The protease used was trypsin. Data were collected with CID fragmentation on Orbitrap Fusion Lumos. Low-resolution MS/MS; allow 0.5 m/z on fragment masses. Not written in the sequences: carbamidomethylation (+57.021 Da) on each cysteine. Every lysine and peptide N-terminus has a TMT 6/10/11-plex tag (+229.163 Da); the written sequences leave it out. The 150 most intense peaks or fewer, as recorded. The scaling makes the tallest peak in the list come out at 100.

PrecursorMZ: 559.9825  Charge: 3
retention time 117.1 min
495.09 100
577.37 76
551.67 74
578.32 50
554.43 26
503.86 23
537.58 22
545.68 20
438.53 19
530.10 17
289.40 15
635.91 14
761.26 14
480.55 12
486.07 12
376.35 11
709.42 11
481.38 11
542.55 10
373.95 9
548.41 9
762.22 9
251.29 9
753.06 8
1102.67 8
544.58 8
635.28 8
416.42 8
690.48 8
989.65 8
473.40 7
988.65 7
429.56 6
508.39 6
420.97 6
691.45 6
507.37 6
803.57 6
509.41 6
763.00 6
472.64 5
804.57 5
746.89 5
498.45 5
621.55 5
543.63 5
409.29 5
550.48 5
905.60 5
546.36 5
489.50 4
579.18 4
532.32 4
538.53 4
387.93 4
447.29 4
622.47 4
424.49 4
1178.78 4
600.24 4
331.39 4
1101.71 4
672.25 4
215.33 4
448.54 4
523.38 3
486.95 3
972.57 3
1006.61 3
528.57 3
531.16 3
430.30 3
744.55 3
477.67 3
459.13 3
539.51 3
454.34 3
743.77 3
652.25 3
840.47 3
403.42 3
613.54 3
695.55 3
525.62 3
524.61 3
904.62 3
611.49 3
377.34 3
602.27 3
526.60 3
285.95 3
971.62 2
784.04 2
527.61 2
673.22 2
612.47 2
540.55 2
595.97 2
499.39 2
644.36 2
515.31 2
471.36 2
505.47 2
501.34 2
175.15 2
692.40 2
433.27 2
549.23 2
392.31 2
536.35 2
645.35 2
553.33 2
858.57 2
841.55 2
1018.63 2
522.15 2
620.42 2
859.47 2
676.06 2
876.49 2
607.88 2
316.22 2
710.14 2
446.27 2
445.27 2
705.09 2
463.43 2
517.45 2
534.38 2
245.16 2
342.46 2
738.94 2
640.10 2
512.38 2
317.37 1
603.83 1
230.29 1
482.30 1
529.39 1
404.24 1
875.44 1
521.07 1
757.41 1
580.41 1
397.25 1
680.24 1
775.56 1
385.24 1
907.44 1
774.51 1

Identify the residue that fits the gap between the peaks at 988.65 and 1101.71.
The gap is 113.06, which matches leucine or isoleucine (L/I), residue mass 113.08.

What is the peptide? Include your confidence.
- RDCLTLIPAFSR: confident, 99%

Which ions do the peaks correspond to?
[(495.09, "b6^2+"), (577.37, "y5"), (551.67, "b7^2+"), (438.53, "b5^2+"), (289.40, "y5^2+"), (486.07, "b6-H2O^2+"), (542.55, "b7-H2O^2+"), (251.29, "b2^2+"), (690.48, "y6"), (988.65, "b6"), (803.57, "y7"), (409.29, "y3"), (1101.71, "b7"), (904.62, "y8"), (501.34, "b2"), (175.15, "y1")]

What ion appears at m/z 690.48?
The peak at m/z 690.48 is y6: the last 6 residues (IPAFSR), charge 1+.

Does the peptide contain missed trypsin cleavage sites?
1, C-terminal to R1.

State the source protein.
NADPH-dependent diflavin oxidoreductase 1 (NDOR1, Q9UHB4), residues 505 to 516.

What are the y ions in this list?
y1, y3, y5, y6, y7 and y8.